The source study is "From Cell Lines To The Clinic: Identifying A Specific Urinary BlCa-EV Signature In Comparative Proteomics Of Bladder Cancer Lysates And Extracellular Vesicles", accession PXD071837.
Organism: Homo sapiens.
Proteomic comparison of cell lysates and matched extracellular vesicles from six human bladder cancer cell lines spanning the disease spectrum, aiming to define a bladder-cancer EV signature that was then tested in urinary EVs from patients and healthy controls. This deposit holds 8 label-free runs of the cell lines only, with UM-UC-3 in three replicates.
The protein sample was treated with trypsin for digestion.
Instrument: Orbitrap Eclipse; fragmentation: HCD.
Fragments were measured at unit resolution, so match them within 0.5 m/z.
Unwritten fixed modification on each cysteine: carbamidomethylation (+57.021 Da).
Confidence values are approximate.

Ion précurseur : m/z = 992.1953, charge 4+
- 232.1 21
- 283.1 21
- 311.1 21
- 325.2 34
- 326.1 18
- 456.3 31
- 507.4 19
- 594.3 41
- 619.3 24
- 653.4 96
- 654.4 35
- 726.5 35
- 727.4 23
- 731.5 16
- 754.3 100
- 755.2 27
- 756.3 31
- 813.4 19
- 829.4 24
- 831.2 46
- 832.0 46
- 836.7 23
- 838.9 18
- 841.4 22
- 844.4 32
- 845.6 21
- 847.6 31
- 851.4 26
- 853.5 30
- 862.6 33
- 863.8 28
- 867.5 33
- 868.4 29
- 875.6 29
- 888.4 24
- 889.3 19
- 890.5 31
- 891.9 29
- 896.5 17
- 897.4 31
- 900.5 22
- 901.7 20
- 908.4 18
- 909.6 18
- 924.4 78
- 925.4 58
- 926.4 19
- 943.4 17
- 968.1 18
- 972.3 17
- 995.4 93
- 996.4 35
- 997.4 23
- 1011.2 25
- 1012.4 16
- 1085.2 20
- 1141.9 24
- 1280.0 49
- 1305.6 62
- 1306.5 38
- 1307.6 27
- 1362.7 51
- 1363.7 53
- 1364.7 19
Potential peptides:
- GLAPLHWADDDGNPTEQYPLNPN[Deamidated]GSPGGVAGICSCDGR, probability 70%
- GLAPLHWADDDGNPTEQYPLN[Deamidated]PNGSPGGVAGICSCDGR, probability 10%
Too few site-determining ions to place the modification firmly.
Peak assignments for the first candidate: y6 (754.3), y13^2 (653.4), y9 (995.4), y8 (924.4), y13 (1305.6), y8 iso1 (925.4), b13 iso1 (1363.7), b13 (1362.7), y5 (594.3), y13 iso1 (1306.5), y9 iso1 (996.4), y7 (867.5), y6 iso1 (755.2), y18^2 (888.4), y2 (232.1), b9-H2O (943.4)